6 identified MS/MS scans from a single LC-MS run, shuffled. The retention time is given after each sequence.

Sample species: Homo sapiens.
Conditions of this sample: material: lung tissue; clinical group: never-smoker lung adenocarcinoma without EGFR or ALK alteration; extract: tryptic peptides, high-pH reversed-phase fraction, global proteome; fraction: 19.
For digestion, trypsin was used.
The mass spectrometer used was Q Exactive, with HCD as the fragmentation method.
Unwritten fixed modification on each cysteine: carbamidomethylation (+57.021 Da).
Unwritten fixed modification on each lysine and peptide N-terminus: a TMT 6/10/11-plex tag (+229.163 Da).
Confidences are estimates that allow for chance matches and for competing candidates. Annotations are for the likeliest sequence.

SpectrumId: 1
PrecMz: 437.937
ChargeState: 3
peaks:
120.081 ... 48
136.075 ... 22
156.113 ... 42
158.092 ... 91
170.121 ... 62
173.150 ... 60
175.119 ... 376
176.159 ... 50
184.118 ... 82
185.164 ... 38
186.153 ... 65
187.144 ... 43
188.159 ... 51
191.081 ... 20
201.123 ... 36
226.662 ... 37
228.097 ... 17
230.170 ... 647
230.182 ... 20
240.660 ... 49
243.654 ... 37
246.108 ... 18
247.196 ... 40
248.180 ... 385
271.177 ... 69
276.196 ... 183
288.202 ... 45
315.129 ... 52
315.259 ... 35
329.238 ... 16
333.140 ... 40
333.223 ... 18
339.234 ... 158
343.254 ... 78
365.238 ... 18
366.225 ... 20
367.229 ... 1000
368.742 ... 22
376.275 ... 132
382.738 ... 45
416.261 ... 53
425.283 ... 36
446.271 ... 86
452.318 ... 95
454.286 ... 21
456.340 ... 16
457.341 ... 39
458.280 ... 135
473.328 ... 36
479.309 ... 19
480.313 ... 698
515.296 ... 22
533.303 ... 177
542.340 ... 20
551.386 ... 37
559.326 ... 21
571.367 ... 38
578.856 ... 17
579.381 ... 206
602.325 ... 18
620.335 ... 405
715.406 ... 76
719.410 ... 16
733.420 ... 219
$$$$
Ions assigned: 175.119 -> y1 +R, 288.202 -> y2 +L, 446.271 -> y4 +GT, 533.303 -> y5 +S, 620.335 -> y6 +S, 733.420 -> y7 +L, 367.229 -> b1 +H, 184.118 -> b1(2+), 480.313 -> b2 +L, 240.660 -> b2(2+), 579.381 -> b3 +V, 158.092 -> y1-17, 271.177 -> y2-17, 515.296 -> y5-18, 602.325 -> y6-18, 715.406 -> y7-18, 339.234 -> a1, 452.318 -> a2, 551.386 -> a3, 201.123 -> LS internal, 228.097 -> SGT-18 internal, 246.108 -> SGT internal, 333.140 -> SSGT internal, 230.170 -> cleaved tag
Putative IDs:
- HLVLSSGTLR - firm, 99%
RT (min): 109.2

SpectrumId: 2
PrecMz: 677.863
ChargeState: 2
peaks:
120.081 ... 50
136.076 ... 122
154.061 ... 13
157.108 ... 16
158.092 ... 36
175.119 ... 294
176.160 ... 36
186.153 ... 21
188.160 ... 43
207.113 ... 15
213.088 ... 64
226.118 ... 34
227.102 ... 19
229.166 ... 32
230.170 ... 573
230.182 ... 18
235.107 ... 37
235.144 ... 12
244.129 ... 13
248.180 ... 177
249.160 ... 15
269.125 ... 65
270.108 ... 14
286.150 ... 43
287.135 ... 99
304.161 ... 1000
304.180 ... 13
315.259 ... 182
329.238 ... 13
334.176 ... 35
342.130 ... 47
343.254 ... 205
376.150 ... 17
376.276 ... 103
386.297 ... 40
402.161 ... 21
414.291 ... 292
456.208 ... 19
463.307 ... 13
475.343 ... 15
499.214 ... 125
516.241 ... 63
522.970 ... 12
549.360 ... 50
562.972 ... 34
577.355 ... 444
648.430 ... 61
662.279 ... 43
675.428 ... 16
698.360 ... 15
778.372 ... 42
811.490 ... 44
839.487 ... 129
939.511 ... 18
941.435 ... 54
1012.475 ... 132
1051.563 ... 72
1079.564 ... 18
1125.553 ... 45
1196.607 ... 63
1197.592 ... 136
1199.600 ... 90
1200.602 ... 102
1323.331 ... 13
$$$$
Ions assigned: 175.119 -> y1 +R, 304.161 -> y2 +E, 516.241 -> y4 +PD, 778.372 -> y6 +VY, 941.435 -> y7 +Y, 1012.475 -> y8 +A, 343.254 -> b1 +I, 414.291 -> b2 +A, 577.355 -> b3 +Y, 839.487 -> b5 +VY, 1051.563 -> b7 +PD, 157.108 -> y1-18, 158.092 -> y1-17, 286.150 -> y2-18, 287.135 -> y2-17, 402.161 -> y3-17, 499.214 -> y4-17, 662.279 -> y5-17, 315.259 -> a1, 386.297 -> a2, 549.360 -> a3, 811.490 -> a5, 207.113 -> AY-28 internal, 213.088 -> PD internal, 235.107 -> AY internal, 334.176 -> AYV internal, 342.130 -> PDE internal, 376.150 -> YPD internal, 136.076 -> imm(Y), 230.170 -> cleaved tag
Putative IDs:
- IAYVYPDER - firm, 99%
RT (min): 134.0

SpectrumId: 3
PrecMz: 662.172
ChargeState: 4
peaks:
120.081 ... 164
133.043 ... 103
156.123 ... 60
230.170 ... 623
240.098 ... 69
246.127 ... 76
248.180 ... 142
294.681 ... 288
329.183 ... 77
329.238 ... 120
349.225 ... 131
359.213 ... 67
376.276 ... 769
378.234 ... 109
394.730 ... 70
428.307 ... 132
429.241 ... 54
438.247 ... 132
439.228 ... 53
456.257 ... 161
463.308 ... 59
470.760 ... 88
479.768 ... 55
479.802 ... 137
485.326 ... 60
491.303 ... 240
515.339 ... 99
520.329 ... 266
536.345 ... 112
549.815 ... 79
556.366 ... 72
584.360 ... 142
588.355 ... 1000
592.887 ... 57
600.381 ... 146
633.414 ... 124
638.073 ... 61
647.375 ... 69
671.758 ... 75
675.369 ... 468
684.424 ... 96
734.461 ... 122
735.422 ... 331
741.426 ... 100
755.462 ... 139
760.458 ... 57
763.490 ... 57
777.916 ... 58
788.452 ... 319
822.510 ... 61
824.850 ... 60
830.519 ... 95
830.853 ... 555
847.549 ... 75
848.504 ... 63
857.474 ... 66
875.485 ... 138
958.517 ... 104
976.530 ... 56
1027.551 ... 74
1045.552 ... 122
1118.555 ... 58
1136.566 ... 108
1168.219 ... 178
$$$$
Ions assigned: 376.276 -> y1 +K, 463.308 -> y2 +S, 520.329 -> y3 +G, 633.414 -> y4 +I, 734.461 -> y5 +T, 847.549 -> y6 +L, 359.213 -> b1 +E, 479.802 -> b4(2+) +LKE, 536.345 -> b5(2+) +L, 592.887 -> b6(2+) +I, 600.381 -> b9(3+) +QKE, 638.073 -> b10(3+) +L, 671.758 -> b11(3+) +T, 830.519 -> y6-17, 230.170 -> cleaved tag
Putative IDs:
- ELKELIQKELTIGSK - firm, 99%
Probably co-isolated: VVSCLSTCIFPDK (3+, m/z 662.02): 428.307 -> b2, 491.303 -> y2, 515.339 -> b3, 588.355 -> y3, 675.369 -> b4, 735.422 -> y4, 788.452 -> b5, 848.504 -> y5, 875.485 -> b6, 976.530 -> b7, 1136.566 -> b8
RT (min): 162.4

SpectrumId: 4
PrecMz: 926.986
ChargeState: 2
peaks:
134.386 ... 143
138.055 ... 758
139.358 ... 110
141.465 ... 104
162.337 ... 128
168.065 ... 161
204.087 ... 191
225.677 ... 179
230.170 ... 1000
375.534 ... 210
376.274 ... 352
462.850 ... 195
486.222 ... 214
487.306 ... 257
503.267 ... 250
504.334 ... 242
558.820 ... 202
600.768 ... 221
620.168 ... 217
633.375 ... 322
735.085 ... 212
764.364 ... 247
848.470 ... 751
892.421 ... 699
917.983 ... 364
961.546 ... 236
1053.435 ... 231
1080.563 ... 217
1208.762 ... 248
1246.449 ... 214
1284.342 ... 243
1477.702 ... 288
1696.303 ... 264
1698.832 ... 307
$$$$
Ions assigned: 376.274 -> y1 +K, 504.334 -> y2 +Q, 633.375 -> y3 +E, 848.470 -> y5 +SQ, 961.546 -> y6 +L, 503.267 -> b3 +SGE, 764.364 -> b6 +SSS, 892.421 -> b7 +Q, 1477.702 -> b12, 487.306 -> y2-17, 917.983 -> parent-18(2+), 230.170 -> cleaved tag
Putative IDs:
- SGESSSQLSQEQK - firm, 99%
RT (min): 90.8

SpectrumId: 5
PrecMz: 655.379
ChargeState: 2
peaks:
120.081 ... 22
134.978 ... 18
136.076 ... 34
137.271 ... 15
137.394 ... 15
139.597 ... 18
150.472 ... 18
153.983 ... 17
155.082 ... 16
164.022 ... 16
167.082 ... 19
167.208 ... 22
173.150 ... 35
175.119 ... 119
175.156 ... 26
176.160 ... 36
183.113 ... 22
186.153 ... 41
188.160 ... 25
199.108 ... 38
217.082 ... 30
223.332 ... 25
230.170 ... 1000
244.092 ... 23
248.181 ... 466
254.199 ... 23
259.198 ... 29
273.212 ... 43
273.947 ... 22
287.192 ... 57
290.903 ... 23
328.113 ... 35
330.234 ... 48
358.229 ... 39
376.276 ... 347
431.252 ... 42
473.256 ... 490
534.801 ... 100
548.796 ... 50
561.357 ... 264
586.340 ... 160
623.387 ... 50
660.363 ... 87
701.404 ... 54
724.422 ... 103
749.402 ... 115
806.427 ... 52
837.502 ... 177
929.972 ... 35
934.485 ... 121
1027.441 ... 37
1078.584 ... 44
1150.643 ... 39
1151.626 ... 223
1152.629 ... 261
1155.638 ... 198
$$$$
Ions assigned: 376.276 -> y1 +K, 561.357 -> y3 +GQ, 724.422 -> y4 +Y, 837.502 -> y5 +L, 287.192 -> b1 +G, 358.229 -> b2 +A, 473.256 -> b3 +D, 586.340 -> b4 +L, 749.402 -> b5 +Y, 806.427 -> b6 +G, 934.485 -> b7 +Q, 259.198 -> a1, 330.234 -> a2, 136.076 -> imm(Y), 230.170 -> cleaved tag
Putative IDs:
- GADLYGQK - firm, 99%
RT (min): 110.7

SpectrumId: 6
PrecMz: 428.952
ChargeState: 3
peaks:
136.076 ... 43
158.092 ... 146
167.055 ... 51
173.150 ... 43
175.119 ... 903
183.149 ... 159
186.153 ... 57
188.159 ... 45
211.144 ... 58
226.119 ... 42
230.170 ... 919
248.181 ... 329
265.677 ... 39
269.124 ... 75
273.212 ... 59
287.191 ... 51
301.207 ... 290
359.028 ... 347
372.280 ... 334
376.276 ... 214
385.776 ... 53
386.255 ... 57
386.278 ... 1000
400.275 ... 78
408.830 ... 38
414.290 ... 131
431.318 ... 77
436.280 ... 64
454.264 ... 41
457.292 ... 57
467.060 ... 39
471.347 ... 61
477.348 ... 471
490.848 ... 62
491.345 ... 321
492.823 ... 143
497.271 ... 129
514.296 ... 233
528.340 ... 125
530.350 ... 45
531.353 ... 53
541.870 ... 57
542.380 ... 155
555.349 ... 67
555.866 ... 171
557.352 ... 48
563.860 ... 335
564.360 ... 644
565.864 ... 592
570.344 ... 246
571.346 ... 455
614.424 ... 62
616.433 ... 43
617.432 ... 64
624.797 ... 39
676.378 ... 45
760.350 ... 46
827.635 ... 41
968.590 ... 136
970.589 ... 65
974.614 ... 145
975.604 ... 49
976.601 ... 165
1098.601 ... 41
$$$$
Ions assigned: 175.119 -> y1 +R, 514.296 -> y4 +PIE, 436.280 -> y5(2+) +K, 492.823 -> y6(2+) +L, 301.207 -> b1 +A, 414.290 -> b2 +L, 386.278 -> b3(2+) +K, 491.345 -> b5(2+) +PI, 555.866 -> b6(2+) +E, 158.092 -> y1-17, 497.271 -> y4-17, 273.212 -> a1, 230.170 -> cleaved tag
Putative IDs:
- ALKPIER - good, 95%
RT (min): 99.0